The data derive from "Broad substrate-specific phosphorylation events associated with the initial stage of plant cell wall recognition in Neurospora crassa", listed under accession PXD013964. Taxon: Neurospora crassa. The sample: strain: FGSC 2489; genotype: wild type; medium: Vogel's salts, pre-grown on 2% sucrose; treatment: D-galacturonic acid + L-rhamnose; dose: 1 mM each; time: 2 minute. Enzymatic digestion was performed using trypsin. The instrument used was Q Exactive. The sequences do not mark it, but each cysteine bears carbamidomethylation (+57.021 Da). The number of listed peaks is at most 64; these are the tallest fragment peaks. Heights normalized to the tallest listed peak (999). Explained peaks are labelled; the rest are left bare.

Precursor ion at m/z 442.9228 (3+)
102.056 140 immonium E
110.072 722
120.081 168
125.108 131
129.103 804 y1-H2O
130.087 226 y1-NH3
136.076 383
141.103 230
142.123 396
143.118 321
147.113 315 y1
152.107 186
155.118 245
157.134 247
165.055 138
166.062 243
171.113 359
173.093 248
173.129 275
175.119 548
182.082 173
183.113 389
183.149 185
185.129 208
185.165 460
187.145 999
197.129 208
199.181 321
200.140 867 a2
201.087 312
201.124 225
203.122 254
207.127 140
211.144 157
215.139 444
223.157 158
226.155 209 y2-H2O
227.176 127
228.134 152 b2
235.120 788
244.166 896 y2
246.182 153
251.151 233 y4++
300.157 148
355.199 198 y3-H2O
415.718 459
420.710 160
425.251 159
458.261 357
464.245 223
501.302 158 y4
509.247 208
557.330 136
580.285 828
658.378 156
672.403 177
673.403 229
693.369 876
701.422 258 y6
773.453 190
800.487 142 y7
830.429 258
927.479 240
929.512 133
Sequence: NLVAEVSIKEPK, probability 90%
Modified residues: none; Formula: C59H103N15O19; Precursor error: -6.7 ppm; Share of listed intensity explained: 23%; Bonds covered: 6 of 11; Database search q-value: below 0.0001; Organism: Neurospora crassa; Neutral mass: 1325.747 Da